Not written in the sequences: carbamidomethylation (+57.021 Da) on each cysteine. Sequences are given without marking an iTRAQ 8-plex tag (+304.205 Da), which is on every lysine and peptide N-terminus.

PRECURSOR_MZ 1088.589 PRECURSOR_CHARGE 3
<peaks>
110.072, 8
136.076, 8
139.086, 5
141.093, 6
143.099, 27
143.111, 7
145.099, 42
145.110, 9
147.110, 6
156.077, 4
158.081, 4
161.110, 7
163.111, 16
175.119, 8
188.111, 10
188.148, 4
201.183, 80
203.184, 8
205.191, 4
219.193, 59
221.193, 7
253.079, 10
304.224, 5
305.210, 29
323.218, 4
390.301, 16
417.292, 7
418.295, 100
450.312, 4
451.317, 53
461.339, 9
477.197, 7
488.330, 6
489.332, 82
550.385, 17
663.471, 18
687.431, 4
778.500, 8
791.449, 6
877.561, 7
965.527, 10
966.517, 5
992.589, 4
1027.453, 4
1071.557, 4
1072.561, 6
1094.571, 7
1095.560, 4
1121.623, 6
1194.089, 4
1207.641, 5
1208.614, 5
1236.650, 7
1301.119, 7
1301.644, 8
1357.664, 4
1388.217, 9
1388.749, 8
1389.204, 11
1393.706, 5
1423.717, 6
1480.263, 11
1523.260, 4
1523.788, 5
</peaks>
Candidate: LAPTYDELGEAMKDEDVDIVK
Confidence: 99%
Formula: C123[13C]21H235N32[15N]3O47S
Bond coverage: 15 of 20
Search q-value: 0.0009
Organism: Penaeus vannamei
Measured neutral mass: 3262.745 Da
Order taken from the database: P3-T4, Y5-D6, G9-E10, A11-K13
Fragment assignments: 451.32: y1 | 550.39: y2 | 663.47: y3 | 778.50: y4 | 877.56: y5 | 992.59: y6 | 1121.62: y7 | 1236.65: y8 | 1388.22: y19^2+ | 1423.72: y20^2+ | 418.30: b1 | 489.33: b2 | 687.43: b4 | 965.53: b6 | 1094.57: b7 | 1207.64: b8 | 1393.71: b10 | 1194.09: b16^2+ | 1357.66: b19^2+ | 390.30: a1 | 461.34: a2 | 477.20: internal PTYD | 136.08: Imm-Y | 305.21: intact tag

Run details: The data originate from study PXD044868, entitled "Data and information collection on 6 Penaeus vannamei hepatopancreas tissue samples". The sample originates from Penaeus vannamei. The peptides result from digestion with trypsin. Measured on Q Exactive HF.